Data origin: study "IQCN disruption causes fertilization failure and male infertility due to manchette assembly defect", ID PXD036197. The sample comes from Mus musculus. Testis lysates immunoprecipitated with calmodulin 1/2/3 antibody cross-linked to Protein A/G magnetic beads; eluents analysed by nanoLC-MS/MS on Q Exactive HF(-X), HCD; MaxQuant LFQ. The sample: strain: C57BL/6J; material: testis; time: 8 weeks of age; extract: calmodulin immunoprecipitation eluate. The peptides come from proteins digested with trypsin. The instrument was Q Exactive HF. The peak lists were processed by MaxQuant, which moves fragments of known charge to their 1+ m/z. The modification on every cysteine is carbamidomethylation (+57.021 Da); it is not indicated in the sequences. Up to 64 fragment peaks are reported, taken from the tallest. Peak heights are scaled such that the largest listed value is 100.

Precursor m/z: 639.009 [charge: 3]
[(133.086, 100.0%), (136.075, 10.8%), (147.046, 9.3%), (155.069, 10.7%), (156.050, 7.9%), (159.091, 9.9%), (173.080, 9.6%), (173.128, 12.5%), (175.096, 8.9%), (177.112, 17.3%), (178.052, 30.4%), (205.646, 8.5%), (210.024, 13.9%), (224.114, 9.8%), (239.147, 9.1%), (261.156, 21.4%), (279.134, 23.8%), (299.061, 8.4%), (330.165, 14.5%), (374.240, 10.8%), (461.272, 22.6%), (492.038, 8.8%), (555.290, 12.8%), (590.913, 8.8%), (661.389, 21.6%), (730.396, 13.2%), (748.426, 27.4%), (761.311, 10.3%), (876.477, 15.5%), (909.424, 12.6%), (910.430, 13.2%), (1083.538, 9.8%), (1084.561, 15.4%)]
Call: LNNNVEELLQSSLSLGGK
Reliability: 90%
Modified residues: none
Monoisotopic mass: 1914.0058 Da
Intensity explained: 29%
From protein: Acrosin-binding protein (Acrbp, Q3V140)
Location: 171-188
Residues whose order the peaks leave open: L1-V5, E6-L9, S12-L13, G16-K18
Identified fragments:
748.426 y8
461.272 y5
661.389 y7
261.156 y3
876.477 y9
910.430 b8-NH3 iso1
555.290 b5
909.424 b8-NH3
374.240 y4